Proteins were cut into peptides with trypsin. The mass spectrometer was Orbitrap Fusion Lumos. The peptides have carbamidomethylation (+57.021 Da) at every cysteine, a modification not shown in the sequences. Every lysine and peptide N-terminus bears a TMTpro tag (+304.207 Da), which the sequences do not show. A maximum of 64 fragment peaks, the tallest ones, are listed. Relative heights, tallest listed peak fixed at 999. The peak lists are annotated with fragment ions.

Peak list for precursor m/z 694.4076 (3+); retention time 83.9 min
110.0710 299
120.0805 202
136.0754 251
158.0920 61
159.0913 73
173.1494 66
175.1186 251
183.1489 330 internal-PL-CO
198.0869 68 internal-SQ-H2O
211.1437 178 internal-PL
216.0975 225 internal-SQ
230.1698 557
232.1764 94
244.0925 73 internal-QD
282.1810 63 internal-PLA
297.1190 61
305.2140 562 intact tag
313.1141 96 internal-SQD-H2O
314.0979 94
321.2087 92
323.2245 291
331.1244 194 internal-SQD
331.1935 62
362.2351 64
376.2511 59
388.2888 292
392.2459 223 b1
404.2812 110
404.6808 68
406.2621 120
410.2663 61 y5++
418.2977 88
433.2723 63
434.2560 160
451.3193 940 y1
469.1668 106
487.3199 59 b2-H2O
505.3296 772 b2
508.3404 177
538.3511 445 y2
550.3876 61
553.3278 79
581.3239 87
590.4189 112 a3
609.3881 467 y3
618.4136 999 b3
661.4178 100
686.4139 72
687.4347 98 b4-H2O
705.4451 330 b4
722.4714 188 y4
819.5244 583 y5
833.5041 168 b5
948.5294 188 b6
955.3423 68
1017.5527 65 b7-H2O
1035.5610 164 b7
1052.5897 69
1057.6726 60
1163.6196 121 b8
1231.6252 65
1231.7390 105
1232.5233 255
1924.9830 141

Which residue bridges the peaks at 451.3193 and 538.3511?
Subtraction gives 87.0318, which matches the residue mass of serine (S) (87.0320).

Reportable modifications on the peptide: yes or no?
None.

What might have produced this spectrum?
SLISQDSQVPLASK (99%)

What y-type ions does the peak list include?
y1, y2, y3, y4 and y5.

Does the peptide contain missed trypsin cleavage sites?
No site was missed.